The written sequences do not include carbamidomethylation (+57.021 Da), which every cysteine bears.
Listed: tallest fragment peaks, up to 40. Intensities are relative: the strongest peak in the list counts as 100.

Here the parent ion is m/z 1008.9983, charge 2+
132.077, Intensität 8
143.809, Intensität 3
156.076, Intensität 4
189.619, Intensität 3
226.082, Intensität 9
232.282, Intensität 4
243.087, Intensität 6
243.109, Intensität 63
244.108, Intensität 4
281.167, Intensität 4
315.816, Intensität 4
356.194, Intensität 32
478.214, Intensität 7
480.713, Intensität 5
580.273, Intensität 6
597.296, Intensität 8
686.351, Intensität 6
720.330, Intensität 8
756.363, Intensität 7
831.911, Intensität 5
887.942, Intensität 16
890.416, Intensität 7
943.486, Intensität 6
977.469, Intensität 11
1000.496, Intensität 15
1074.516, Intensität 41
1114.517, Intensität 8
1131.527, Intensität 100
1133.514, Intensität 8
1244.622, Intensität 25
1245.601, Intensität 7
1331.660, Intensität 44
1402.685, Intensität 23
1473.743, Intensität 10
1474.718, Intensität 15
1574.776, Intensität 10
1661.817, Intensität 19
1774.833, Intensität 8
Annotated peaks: 156.076: y1; 226.082: b2-NH3; 243.109: b2; 356.194: b3; 478.214: y4; 597.296: b6-H2O; 686.351: b7; 720.330: y6; 756.363: b8-NH3; 887.942: y18++; 890.416: y8; 943.486: b10; 977.469: y9; 1000.496: parent-NH3++; 1074.516: y10; 1114.517: y11-NH3; 1131.527: y11; 1244.622: y12; 1331.660: y13; 1402.685: y14; 1473.743: y15; 1574.776: y16; 1661.817: y17
First choice: NQLSTAASLGPSGLQNHGQH (99%)
Modifications: none; Formula: C83H133N29O30; Theoretical neutral mass: 2015.9773 Da; Intensity explained: 84%; Observed mass: 2015.982 Da

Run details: Origin (species): Homo sapiens. Fragmentation was carried out by HCD.